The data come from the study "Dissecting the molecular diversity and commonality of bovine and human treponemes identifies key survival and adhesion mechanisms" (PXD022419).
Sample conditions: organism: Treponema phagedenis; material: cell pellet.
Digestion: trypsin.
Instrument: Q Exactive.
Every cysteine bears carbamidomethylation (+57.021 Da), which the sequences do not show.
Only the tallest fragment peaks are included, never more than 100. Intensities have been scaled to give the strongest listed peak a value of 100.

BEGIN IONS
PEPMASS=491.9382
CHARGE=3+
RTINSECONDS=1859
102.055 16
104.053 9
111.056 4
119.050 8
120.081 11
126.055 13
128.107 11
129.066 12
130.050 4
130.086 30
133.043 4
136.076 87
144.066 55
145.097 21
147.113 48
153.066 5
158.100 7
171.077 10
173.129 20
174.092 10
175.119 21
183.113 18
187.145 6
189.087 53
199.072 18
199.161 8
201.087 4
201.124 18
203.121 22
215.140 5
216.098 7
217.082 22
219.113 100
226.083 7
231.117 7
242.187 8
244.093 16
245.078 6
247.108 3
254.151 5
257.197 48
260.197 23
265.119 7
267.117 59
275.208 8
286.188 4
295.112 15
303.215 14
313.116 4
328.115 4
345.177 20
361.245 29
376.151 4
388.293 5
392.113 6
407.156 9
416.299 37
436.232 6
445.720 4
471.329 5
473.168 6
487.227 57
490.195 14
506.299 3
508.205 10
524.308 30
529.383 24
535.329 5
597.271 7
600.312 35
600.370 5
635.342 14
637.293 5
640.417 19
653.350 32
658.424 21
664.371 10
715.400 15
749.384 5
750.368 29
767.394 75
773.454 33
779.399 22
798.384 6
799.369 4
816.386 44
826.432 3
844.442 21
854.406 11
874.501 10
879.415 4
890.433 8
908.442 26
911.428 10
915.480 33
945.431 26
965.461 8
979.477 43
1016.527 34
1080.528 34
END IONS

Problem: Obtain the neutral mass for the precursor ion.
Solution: (m/z − 1.00728) × 3 = 1472.793 Da.

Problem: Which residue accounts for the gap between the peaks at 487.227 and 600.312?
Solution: The spacing of 113.085 matches leucine or isoleucine (L/I), whose residue mass is 113.084.

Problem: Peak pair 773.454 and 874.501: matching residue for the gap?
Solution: Gap of 101.047 observed, consistent with residue mass 101.048 for threonine (T).

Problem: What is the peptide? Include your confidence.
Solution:
- NRSELTDEIIKR 0.99

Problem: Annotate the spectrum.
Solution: 487.227 is b4; 816.386 is b7; 416.299 is y3; 600.312 is b5; 773.454 is y6; 945.431 is b8; 529.383 is y4; 658.424 is y5; 175.119 is y1; 640.417 is y5-H2O; 102.055 is immonium E; 303.215 is y2; 874.501 is y7; 286.188 is y2-NH3
Likely interfering peptide: YMVTAEDEM(ox)LKK, 3+, precursor 491.90. Ions: 147.113 is y1; 275.208 is y2; 295.112 is b2; 388.293 is y3; 535.329 is y4; 664.371 is y5; 779.399 is y6; 908.442 is y7; 979.477 is y8; 1080.528 is y9